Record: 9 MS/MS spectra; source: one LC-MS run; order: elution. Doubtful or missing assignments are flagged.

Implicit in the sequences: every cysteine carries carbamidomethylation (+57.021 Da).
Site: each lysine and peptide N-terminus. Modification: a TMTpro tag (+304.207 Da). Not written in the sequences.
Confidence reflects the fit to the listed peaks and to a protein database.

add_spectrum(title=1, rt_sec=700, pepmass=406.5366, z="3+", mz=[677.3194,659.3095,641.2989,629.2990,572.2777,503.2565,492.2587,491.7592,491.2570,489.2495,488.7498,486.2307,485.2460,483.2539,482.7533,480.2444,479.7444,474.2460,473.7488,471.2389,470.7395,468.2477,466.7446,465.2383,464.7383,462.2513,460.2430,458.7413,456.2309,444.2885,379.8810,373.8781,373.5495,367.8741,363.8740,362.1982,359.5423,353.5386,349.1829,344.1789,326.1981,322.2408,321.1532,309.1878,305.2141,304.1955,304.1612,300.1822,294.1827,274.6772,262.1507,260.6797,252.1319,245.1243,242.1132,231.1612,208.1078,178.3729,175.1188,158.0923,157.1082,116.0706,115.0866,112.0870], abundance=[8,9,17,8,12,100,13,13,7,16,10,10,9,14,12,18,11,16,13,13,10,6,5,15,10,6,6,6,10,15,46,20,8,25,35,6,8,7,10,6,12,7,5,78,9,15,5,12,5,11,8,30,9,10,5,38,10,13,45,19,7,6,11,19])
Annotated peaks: 175.1188 (y1), 262.1507 (y2), 349.1829 (y3), 503.2565 (y5), 252.1319 (y5++), 231.1612 (b1++), 274.6772 (b2++), 157.1082 (y1-H2O), 158.0923 (y1-NH3), 245.1243 (y2-NH3), 485.2460 (y5-H2O), 486.2307 (y5-NH3), 572.2777 (y6-H3PO4), 659.3095 (y7-H3PO4), 309.1878 (b3-H3PO4++), 373.8781 (precursor-H3PO4+++), 242.1132 (int PGS), 112.0870 (immonium R-NH3), 305.2141 (tag ion)
Proposed peptide: RSS[+79.9663]PGSSR
Assignment confidence: 98%

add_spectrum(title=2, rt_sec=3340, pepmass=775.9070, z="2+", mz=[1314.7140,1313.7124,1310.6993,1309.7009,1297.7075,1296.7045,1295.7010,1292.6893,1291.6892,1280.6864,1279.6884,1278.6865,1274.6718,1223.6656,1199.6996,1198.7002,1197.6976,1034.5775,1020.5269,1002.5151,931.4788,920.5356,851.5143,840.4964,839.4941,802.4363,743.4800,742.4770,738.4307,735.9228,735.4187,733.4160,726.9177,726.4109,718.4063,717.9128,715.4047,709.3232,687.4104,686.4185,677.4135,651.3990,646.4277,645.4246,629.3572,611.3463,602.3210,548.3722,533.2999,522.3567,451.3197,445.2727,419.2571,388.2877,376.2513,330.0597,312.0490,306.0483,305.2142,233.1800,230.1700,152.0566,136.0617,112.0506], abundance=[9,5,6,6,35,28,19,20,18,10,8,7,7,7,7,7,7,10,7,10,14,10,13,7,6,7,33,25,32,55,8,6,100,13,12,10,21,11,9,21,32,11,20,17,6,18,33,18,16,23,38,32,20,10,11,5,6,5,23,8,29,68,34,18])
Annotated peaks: 451.3197 (y1), 522.3567 (y2), 651.3990 (y3), 738.4307 (y4), 851.5143 (y5), 419.2571 (b1), 533.2999 (b2), 920.5356 (y6-H3PO4), 1034.5775 (y7-H3PO4), 602.3210 (b3-H3PO4), 715.4047 (b4-H3PO4), 802.4363 (b5-H3PO4), 931.4788 (b6-H3PO4), 1002.5151 (b7-H3PO4), 726.9177 (precursor-H3PO4++), 305.2142 (tag ion)
Proposed peptide: NNS[+79.9663]ISEAK
Assignment confidence: 99%

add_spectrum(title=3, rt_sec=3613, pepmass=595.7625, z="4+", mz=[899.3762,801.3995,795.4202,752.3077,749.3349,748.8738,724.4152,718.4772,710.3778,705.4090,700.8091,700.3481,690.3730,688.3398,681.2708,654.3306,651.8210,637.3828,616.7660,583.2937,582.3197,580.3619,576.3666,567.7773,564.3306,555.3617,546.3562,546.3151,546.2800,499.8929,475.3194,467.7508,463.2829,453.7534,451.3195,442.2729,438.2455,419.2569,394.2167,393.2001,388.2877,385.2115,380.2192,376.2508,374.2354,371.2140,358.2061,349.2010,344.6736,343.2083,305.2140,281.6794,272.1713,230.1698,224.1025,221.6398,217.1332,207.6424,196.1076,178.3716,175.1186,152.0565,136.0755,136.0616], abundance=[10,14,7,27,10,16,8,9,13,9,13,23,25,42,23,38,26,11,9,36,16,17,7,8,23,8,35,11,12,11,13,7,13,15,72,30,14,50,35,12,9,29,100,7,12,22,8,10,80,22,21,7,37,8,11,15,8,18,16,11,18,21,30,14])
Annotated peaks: 175.1186 (y1), 272.1713 (y2), 442.2729 (b1), 221.6398 (b1++), 688.3398 (b3), 344.6736 (b3++), 393.2001 (b4++), 438.2455 (y4-H3PO4), 616.7660 (y10-H3PO4++), 700.8091 (y12-H3PO4++), 749.3349 (y13-H3PO4++), 305.2140 (tag ion)
Proposed peptide: HMDPPPAPMQDRS[+79.9663]PS[+79.9663]PR
Assignment confidence: 99%

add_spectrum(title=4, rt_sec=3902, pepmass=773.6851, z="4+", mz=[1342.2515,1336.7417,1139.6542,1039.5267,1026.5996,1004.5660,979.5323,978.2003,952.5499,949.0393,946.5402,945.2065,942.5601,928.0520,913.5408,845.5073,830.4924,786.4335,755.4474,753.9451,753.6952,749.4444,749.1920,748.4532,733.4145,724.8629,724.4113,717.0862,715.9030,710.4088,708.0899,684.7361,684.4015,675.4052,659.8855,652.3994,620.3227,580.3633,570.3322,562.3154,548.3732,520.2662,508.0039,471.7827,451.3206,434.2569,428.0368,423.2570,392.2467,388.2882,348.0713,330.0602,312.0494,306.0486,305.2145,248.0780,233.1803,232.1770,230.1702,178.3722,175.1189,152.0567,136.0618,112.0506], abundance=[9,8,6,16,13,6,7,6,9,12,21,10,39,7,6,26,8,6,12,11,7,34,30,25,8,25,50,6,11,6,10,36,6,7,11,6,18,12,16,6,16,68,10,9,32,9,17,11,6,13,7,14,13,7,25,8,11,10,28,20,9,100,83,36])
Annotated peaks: 451.3206 (y1), 580.3633 (y2), 748.4532 (y4), 845.5073 (y5), 423.2570 (y5++), 942.5601 (y6), 471.7827 (y6++), 434.2569 (b1), 620.3227 (b3), 1139.6542 (b5), 570.3322 (b5++), 928.0520 (y12-H3PO4++), 659.8855 (b7-NH3++), 1026.5996 (b11-H3PO4++), 749.1920 (precursor-H3PO4++++), 305.2145 (tag ion), 749.4444 (precursor-H3PO4++++ M+1)
Proposed peptide: EADSKPVSQKS[+79.9663]PPPAEK
Assignment confidence: 80%
Runners-up: EADSKPVS[+79.9663]QKSPPPAEK (20%)

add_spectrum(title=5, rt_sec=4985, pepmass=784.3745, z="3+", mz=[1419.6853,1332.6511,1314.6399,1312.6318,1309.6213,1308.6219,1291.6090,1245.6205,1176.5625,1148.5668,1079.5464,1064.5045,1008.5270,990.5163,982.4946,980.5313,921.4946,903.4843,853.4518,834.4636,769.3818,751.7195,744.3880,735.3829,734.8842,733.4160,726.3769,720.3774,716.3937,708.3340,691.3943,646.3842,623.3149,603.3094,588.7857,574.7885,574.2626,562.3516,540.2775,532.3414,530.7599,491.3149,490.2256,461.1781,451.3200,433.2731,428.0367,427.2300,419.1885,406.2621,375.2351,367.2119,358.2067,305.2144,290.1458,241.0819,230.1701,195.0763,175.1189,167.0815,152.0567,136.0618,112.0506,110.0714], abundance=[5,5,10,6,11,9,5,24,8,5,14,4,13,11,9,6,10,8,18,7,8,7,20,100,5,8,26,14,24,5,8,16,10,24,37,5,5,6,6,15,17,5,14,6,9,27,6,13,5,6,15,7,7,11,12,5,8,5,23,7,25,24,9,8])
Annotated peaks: 175.1189 (y1), 290.1458 (y2), 419.1885 (y3), 490.2256 (y4), 603.3094 (y5), 716.3937 (y6), 853.4518 (y7), 427.2300 (y7++), 982.4946 (y8), 1079.5464 (y9), 540.2775 (y9++), 433.2731 (b1), 532.3414 (b2), 646.3842 (b3), 733.4160 (b4), 834.4636 (b5), 921.4946 (b6), 1008.5270 (b7), 1148.5668 (y10-H3PO4), 574.7885 (y10-H3PO4++), 1245.6205 (y11-H3PO4), 623.3149 (y11-H3PO4++), 1332.6511 (y12-H3PO4), 1419.6853 (y13-H3PO4), 903.4843 (b6-H2O), 990.5163 (b7-H2O), 769.3818 (b12-H3PO4++), 980.5313 (a7), 751.7195 (precursor-H3PO4+++), 110.0714 (immonium H), 305.2144 (tag ion)
Proposed peptide: QVNSTSSPS[+79.9663]PEHLLAEDR
Assignment confidence: 99%

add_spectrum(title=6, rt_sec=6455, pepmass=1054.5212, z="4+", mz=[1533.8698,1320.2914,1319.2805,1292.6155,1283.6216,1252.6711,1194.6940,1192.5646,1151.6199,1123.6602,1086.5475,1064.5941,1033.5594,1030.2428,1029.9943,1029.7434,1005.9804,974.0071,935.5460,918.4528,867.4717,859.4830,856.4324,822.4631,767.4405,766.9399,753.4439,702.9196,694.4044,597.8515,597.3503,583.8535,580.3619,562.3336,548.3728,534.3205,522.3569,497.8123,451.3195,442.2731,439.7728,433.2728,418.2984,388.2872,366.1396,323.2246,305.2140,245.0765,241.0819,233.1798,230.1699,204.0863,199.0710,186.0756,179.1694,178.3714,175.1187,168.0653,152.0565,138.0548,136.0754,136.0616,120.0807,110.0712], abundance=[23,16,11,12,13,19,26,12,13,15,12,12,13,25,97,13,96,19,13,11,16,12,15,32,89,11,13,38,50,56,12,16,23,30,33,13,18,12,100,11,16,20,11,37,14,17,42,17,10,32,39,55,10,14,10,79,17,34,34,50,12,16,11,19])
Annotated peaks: 451.3195 (y1), 580.3619 (y2), 694.4044 (y3), 822.4631 (y4), 935.5460 (y5), 1064.5941 (y6), 1151.6199 (y7), 1252.6711 (y8), 433.2728 (b1), 497.8123 (b3++), 1123.6602 (b4), 562.3336 (b4++), 1194.6940 (b5), 597.8515 (b5++), 702.9196 (b7++), 1533.8698 (b8), 767.4405 (b8++), 859.4830 (b10++), 1292.6155 (y22-H3PO4++), 974.0071 (b12-H3PO4++), 110.0712 (immonium H), 305.2140 (tag ion)
Proposed peptide: QKEEAPLEPSCS[+79.9663]PGADHAAGEITSEIQNEK
Assignment confidence: 95%

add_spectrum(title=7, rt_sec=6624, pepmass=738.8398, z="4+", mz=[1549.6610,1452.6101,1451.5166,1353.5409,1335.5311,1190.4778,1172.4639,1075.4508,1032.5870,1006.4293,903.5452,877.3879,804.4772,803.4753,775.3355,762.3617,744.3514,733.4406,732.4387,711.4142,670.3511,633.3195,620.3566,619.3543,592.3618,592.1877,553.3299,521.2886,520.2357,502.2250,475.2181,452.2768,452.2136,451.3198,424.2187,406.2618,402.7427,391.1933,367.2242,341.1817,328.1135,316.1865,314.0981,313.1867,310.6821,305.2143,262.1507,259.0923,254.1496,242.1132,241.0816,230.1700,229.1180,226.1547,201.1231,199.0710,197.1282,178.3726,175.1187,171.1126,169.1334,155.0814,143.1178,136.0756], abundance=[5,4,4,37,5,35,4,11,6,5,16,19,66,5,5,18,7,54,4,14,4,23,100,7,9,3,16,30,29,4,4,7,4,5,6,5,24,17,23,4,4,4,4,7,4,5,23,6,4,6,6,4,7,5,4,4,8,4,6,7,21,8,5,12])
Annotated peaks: 175.1187 (y1), 262.1507 (y2), 391.1933 (y3), 520.2357 (y4), 633.3195 (y5), 762.3617 (y6), 877.3879 (y7), 1006.4293 (y8), 1451.5166 (y11), 521.2886 (b2), 620.3566 (b3), 733.4406 (b4), 804.4772 (b5), 903.5452 (b6), 1032.5870 (b7), 502.2250 (y4-H2O), 744.3514 (y6-H2O), 1075.4508 (y9-H3PO4), 1190.4778 (y10-H3PO4), 1353.5409 (y11-H3PO4), 1452.6101 (y12-H3PO4), 1549.6610 (y13-H3PO4), 775.3355 (y13-H3PO4++), 592.3618 (a3), 143.1178 (int AV-CO), 155.0814 (int GP), 169.1334 (int PV-CO), 171.1126 (int AV), 197.1282 (int PV), 201.1231 (int EV-CO), 229.1180 (int EV), 241.0816 (int EE-H2O), 242.1132 (int SGP), 254.1496 (int GPV), 259.0923 (int EE), 341.1817 (int SGPV), 475.2181 (int PVYD), 136.0756 (immonium Y), 305.2143 (tag ion)
Proposed peptide: SEVIAVEESGPVYDS[+79.9663]EDELEESR
Assignment confidence: 90%

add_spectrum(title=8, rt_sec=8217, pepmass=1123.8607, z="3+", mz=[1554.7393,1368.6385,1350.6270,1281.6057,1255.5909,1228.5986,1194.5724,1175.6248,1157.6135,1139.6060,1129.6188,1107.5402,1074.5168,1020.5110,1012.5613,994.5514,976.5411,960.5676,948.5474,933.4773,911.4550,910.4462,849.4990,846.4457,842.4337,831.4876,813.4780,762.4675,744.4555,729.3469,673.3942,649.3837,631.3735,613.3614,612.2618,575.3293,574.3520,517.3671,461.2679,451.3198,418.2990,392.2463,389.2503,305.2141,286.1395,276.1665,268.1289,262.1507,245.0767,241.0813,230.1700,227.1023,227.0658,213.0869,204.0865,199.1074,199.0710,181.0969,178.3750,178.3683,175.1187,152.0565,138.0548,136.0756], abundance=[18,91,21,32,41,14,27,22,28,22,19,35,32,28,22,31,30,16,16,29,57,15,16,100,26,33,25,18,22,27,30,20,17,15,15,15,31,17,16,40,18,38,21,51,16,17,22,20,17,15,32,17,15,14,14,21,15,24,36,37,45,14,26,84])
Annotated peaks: 175.1187 (y1), 276.1665 (y2), 389.2503 (y3), 575.3293 (y4), 846.4457 (y7), 933.4773 (y8), 1020.5110 (y9), 1107.5402 (y10), 1194.5724 (y11), 1281.6057 (y12), 1368.6385 (y13), 1554.7393 (y15), 392.2463 (b1), 729.3469 (b4), 842.4337 (b5), 1255.5909 (b8), 1350.6270 (y13-H2O), 461.2679 (b2-H3PO4), 574.3520 (b3-H3PO4), 631.3735 (b4-H3PO4), 744.4555 (b5-H3PO4), 831.4876 (b6-H3PO4), 911.4550 (b6-H2O), 994.5514 (b7-H3PO4), 1074.5168 (b7-H2O), 1157.6135 (b8-H3PO4), 181.0969 (int PT-H2O), 199.1074 (int PT), 268.1289 (int PTS-H2O), 286.1395 (int PTS), 136.0756 (immonium Y), 305.2141 (tag ion)
Proposed peptide: SS[+79.9663]LGLSYYPTSSTSSVSSSSSSPSSWLTR
Assignment confidence: 95%

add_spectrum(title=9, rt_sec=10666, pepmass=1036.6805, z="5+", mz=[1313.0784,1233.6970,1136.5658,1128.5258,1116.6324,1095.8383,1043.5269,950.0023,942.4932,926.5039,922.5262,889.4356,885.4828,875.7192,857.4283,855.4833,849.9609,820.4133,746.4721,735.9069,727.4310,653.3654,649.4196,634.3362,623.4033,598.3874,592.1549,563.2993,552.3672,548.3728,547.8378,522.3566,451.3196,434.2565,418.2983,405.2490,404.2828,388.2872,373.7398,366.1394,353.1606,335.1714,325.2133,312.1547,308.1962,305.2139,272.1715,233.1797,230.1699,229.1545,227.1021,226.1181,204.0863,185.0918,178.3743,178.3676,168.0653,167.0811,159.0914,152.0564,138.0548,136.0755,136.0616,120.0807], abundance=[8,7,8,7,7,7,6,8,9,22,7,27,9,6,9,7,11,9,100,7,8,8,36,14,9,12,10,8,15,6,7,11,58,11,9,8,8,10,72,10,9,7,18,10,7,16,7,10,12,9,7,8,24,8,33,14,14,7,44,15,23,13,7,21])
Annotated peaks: 451.3196 (y1), 552.3672 (y2), 649.4196 (y3), 325.2133 (y3++), 746.4721 (y4), 373.7398 (y4++), 1116.6324 (y7), 434.2565 (b1), 563.2993 (b2), 634.3362 (b3), 820.4133 (b4), 889.4356 (b5-H3PO4), 1313.0784 (b21-H3PO4++), 167.0811 (int PS-H2O), 185.0918 (int PS), 312.1547 (int PVD), 159.0914 (immonium W), 305.2139 (tag ion)
Proposed peptide: EEAWS[+79.9663]PGPLDSEDQQMASHENPVDILIMDDDDVPSWPPTK
Assignment confidence: 85%

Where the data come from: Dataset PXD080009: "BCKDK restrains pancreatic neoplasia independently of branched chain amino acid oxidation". The sample originates from Mus musculus. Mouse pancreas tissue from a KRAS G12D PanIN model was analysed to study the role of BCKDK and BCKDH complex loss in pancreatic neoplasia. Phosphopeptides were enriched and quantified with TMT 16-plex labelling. Sample conditions: material: pancreas tissue; extract: phosphopeptide enrichment (Fe-NTA). For digestion, trypsin was used. Setup: Orbitrap Fusion Lumos, HCD.